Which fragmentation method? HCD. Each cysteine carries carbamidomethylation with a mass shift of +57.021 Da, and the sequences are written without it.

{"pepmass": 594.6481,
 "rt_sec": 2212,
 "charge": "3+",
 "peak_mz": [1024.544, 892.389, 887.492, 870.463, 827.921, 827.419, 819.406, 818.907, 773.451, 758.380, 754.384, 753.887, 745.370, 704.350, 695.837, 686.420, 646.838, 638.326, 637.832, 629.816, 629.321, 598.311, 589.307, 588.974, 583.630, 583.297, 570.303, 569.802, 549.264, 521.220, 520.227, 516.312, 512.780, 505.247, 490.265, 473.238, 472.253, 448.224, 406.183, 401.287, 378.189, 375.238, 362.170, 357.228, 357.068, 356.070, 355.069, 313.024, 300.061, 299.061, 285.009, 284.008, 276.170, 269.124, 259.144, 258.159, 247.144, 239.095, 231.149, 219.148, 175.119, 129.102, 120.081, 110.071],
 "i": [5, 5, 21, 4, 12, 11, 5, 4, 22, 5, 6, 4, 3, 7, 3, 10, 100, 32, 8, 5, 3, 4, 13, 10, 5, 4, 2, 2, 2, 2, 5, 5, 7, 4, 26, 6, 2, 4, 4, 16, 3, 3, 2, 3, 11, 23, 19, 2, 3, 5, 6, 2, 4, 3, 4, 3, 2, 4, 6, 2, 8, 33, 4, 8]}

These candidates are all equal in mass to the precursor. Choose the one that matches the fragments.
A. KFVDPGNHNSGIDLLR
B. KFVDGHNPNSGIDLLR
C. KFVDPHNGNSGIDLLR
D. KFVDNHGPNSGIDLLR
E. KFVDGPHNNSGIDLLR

A = KFVDPGNHNSGIDLLR. b and y ion matches: 20 for A, 15 for B, 16 for C, 15 for D and 16 for E.

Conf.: 99%
Identified fragments:
110.071	immonium H
120.081	immonium F
175.119	y1
219.148	internal-FV-CO
247.144	internal-FV
258.159	b2-H2O
259.144	b2-NH3
269.124	internal-PGN
276.170	b2
357.228	b3-H2O
362.170	internal-FVD
375.238	b3
401.287	y3
406.183	internal-PGNH
448.224	b8^2
472.253	b4-H2O
473.238	b4-NH3
490.265	b4
505.247	b9^2
512.780	y9^2
516.312	y4
520.227	internal-PGNHN
569.802	y10^2
570.303	y10^2+i
588.974	precursor-NH3^3
589.307	y11-H2O^2
598.311	y11^2
637.832	y12-H2O^2
638.326	y12-NH3^2
646.838	y12^2
686.420	y6
695.837	y13-NH3^2
704.350	y13^2
745.370	y14-NH3^2
753.887	y14^2
754.384	y14^2+i
758.380	b7
773.451	y7
818.907	y15-NH3^2
819.406	y15-NH3^2+i
827.419	y15^2
827.921	y15^2+i
870.463	y8-NH3
887.492	y8
1024.544	y9